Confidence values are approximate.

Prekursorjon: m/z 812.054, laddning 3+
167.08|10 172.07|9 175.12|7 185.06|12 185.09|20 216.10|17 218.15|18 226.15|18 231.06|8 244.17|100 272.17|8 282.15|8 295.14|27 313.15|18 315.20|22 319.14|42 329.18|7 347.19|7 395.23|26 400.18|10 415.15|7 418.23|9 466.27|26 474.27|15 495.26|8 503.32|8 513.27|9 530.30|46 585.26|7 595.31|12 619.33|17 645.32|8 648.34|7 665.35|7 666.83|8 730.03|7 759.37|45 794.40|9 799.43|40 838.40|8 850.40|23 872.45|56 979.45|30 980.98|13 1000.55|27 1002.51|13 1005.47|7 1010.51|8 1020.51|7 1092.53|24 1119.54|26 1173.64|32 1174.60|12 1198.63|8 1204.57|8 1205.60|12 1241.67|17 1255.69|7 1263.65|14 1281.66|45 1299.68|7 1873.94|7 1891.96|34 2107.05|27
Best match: DDPSQSANVLGEAQKLNDSQAPK and a sodium ion in place of a proton (+21.982 Da), position not fixed by the fragments (90%)
Observed mass: 2433.140 Da
What each peak is:
167.08|10(unknown) 172.07|9(unknown) 175.12|7(unknown) 185.06|12(unknown) 185.09|20(unknown) 216.10|17(unknown) 218.15|18(unknown) 226.15|18(y2-H2O) 231.06|8(b2) 244.17|100(y2) 272.17|8(unknown) 282.15|8(unknown) 295.14|27(int. PSQ-H2O) 313.15|18(int. PSQ) 315.20|22(y3) 319.14|42(unknown) 329.18|7(unknown) 347.19|7(unknown) 395.23|26(unknown) 400.18|10(int. PSQS) 415.15|7(b4) 418.23|9(unknown) 466.27|26(unknown) 474.27|15(unknown) 495.26|8(unknown) 503.32|8(unknown) 513.27|9(y5-NH3) 530.30|46(y5) 585.26|7(unknown) 595.31|12(unknown) 619.33|17(unknown) 645.32|8(y6) 648.34|7(unknown) 665.35|7(unknown) 666.83|8(y12-H2O++) 730.03|7(unknown) 759.37|45(y7) 794.40|9(unknown) 799.43|40(unknown) 838.40|8(b16++) 850.40|23(unknown) 872.45|56(y8) 979.45|30(unknown) 980.98|13(unknown) 1000.55|27(y9) 1002.51|13(unknown) 1005.47|7(unknown) 1010.51|8(y19++) 1020.51|7(unknown) 1092.53|24(unknown) 1119.54|26(unknown) 1173.64|32(unknown) 1174.60|12(unknown) 1198.63|8(unknown) 1204.57|8(unknown) 1205.60|12(unknown) 1241.67|17(unknown) 1255.69|7(unknown) 1263.65|14(unknown) 1281.66|45(unknown) 1299.68|7(unknown) 1873.94|7(y18-H2O) 1891.96|34(y18) 2107.05|27(y20)

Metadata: Sample from Saccharomyces cerevisiae. Yeast glass-bead lysis in NP-40 buffer, GFP-Trap immunoprecipitation, on-bead trypsin digest, C18 StageTip cleanup; 30 cm C18 column, 90 min gradient, Q Exactive HF, data-dependent top15 HCD. Recorded for this sample: material: cell lysate; extract: GFP-Trap immunoprecipitate. Peptides were generated by digestion with trypsin. The experiment used Q Exactive HF as its mass spectrometer. Where isotope peaks gave a fragment's charge, it was converted to its singly charged m/z.